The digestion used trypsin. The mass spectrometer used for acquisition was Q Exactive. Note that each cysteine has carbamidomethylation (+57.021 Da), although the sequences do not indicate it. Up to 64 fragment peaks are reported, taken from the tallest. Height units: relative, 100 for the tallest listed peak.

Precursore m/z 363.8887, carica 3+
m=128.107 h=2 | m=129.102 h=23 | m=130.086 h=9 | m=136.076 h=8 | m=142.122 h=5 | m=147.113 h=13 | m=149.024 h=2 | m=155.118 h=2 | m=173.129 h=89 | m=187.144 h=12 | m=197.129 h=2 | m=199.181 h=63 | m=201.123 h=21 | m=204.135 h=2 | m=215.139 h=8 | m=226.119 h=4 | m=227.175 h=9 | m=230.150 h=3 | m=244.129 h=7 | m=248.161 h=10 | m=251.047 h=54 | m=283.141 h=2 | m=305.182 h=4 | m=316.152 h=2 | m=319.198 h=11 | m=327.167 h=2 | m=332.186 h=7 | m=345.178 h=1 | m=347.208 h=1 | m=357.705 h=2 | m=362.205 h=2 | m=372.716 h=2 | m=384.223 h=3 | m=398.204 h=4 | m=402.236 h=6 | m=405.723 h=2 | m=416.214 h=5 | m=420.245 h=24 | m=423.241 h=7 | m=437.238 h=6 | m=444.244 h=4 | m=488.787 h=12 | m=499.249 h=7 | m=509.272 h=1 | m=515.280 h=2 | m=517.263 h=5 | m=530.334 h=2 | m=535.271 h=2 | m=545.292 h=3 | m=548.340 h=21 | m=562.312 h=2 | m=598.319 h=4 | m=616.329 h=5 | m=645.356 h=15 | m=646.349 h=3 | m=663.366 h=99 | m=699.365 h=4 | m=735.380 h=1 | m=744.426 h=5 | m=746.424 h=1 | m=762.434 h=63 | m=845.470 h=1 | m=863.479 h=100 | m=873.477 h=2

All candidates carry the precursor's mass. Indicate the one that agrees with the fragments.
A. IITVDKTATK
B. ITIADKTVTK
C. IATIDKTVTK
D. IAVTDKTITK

A
Matches (b and y ions) = 11 for A, 5 for B, 3 for C and 3 for D.

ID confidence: 99%
Fragment assignments: y1 +K = 147.113, y2 +T = 248.161, y3 +A = 319.198, y4 +T = 420.245, y5 +K = 548.340, y6 +D = 663.366, y6++ = 332.186, y7 +V = 762.434, y8 +T = 863.479, y9++ +I = 488.787, b2 +II = 227.175, y1-H2O = 129.102, y1-NH3 = 130.086, y2-H2O = 230.150, y4-H2O = 402.236, y5-H2O = 530.334, y6-H2O = 645.356, y7-H2O = 744.426, y7-H2O++ = 372.716, y8-H2O = 845.470, y8-H2O++ = 423.241, a2 = 199.181, int(TV-CO) = 173.129, int(IT-CO) = 187.144, int(IT-H2O) = 197.129, int(TV) = 201.123, int(IT) = 215.139, int(DK) = 244.129, int(TVD) = 316.152, int(DKT-H2O) = 327.167, int(DKT) = 345.178, int(DKTA) = 416.214, int(TVDK) = 444.244